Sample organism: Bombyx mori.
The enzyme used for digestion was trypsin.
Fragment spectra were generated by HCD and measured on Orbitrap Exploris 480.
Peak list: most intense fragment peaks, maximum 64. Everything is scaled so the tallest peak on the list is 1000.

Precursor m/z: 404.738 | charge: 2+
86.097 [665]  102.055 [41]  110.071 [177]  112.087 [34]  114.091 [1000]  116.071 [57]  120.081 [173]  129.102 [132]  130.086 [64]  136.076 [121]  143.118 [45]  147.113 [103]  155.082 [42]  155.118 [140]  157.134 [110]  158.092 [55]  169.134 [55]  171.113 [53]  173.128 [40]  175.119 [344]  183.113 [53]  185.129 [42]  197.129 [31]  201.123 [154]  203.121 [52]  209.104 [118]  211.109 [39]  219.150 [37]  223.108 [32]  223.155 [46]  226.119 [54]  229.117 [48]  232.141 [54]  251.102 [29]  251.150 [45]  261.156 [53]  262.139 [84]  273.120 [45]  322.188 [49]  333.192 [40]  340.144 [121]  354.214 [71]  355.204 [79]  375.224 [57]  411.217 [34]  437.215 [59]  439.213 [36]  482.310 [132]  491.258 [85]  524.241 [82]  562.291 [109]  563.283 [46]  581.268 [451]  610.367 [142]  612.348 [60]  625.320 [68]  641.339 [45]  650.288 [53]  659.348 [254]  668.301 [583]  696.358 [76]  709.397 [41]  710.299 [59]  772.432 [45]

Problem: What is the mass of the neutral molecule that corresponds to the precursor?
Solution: With 1.00728 as the proton mass, (m/z − 1.00728) × 2 = 807.461 Da.

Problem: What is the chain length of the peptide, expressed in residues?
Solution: The peptide is 8 residues long.

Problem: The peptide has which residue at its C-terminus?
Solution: R (arginine).

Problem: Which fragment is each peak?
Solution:
175.12 → y1
482.31 → y4
610.37 → y6
354.21 → y7²⁺
158.09 → y1-NH3
171.11 → a2
86.10 → imm L/I
112.09 → imm R-NH3

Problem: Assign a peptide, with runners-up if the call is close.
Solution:
1) TPGAPLPR (99%)

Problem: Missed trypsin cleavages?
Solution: No.